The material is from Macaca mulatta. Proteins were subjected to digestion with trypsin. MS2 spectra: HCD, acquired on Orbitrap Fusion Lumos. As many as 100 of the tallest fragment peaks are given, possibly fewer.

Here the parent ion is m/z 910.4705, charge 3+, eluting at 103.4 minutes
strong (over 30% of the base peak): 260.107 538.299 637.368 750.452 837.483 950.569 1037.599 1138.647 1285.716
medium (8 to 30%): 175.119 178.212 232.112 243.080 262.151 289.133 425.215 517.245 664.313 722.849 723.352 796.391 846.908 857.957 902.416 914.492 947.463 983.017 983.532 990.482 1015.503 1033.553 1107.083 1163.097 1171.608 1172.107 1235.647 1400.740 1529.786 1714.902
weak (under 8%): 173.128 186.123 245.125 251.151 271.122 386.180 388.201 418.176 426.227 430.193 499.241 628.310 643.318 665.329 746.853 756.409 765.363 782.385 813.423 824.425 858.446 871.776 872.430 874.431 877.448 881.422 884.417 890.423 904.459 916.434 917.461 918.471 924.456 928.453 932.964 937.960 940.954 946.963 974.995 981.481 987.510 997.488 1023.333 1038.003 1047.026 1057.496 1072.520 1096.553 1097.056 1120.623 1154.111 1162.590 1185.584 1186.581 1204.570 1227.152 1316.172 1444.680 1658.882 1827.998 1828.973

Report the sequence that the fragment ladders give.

With a charge of 3+, the precursor at m/z 910.4705 amounts to 2728.390 Da as a neutral molecule.

y ladder, read from the C-terminal end, beginning with water plus a proton (19.018):
y1 175.119: +156.101 = R
y2 262.151: +87.032 = S
y3 425.215: +163.064 = Y
y4 538.299: +113.084 = L/I
y5 637.368: +99.069 = V
y6 750.452: +113.084 = L/I
y7 837.483: +87.031 = S
y8 950.569: +113.086 = L/I
y9 1037.599: +87.030 = S
y10 1138.647: +101.048 = T
y11 1285.716: +147.069 = F
y12 1400.740: +115.024 = D
y13 1529.786: +129.046 = E
y15 1714.902: +185.116 = perhaps G + K (order unknown)
y16 1827.998: +113.096 = L/I
From the final y ion to the full peptide (MH+): 901.40 = a gap (residues unknown)

We read the b series from the N-terminus, starting from a proton (1.007):
b2 260.107: +259.100 = perhaps C(+57.02) + V, or M + Q (order unknown)
b3 388.201: +128.094 = K
b4 517.245: +129.044 = E
b5 664.313: +147.068 = F
b6 765.363: +101.050 = T
b7 902.416: +137.053 = H
b8 1015.503: +113.087 = L/I
b9 1072.520: +57.017 = G
b? 1444.680: +372.160 = perhaps W + W

From b 1072.520, y 1529.786 and the neutral mass: 128.10 = K

That gives [259.100]KEFTHLGKEDFTSLSLVLYSR; these steps do not settle the rest. Read L as L or I.

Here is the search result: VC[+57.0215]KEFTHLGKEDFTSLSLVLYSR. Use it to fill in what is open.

259.100: VC[+57.0215], 259.099 by calculation
Total: 2728.389 Da calculated, 2728.390 Da from the precursor.

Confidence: 99%
Fragment assignments: 175.119 is y1 +R, 262.151 is y2 +S, 425.215 is y3 +Y, 538.299 is y4 +L, 637.368 is y5 +V, 750.452 is y6 +L, 837.483 is y7 +S, 950.569 is y8 +L, 1037.599 is y9 +S, 1138.647 is y10 +T, 1285.716 is y11 +F, 1400.740 is y12 +D, 1529.786 is y13 +E, 1714.902 is y15 +GK, 857.957 is y15 2+, 1827.998 is y16 +L, 914.492 is y16 2+, 983.017 is y17 2+ +H, 1033.553 is y18 2+ +T, 1107.083 is y19 2+ +F, 1171.608 is y20 2+ +E, 1235.647 is y21 2+ +K, 877.448 is y22 3+ +C[+57.0215], 260.107 is b2 +VC[+57.0215], 388.201 is b3 +K, 517.245 is b4 +E, 664.313 is b5 +F, 765.363 is b6 +T, 902.416 is b7 +H, 1015.503 is b8 +L, 1072.520 is b9 +G, 665.329 is b11 2+ +KE, 1444.680 is b12 +D, 722.849 is b12 2+, 846.908 is b14 2+ +FT, 890.423 is b15 2+ +S, 946.963 is b16 2+ +L, 990.482 is b17 2+ +S, 1047.026 is b18 2+ +L, 1096.553 is b19 2+ +V, 245.125 is y2-NH3, 1162.590 is y20-H2O 2+, 1163.097 is y20-NH3 2+, 884.417 is b7-H2O, 997.488 is b8-H2O, 881.422 is b15-H2O 2+, 937.960 is b16-H2O 2+, 981.481 is b17-H2O 2+, 232.112 is a2, 987.510 is a8, 904.459 is precursor-H2O 3+, 186.123 is int. GK, 251.151 is int. HL, 289.133 is int. C[+57.0215]K, 386.180 is int. FTH, 418.176 is int. C[+57.0215]KE, 430.193 is int. GKED, 723.352 is b12 2+ 13C, 947.463 is b16 2+ 13C, 1097.056 is b19 2+ 13C, 1172.107 is y20 2+ 13C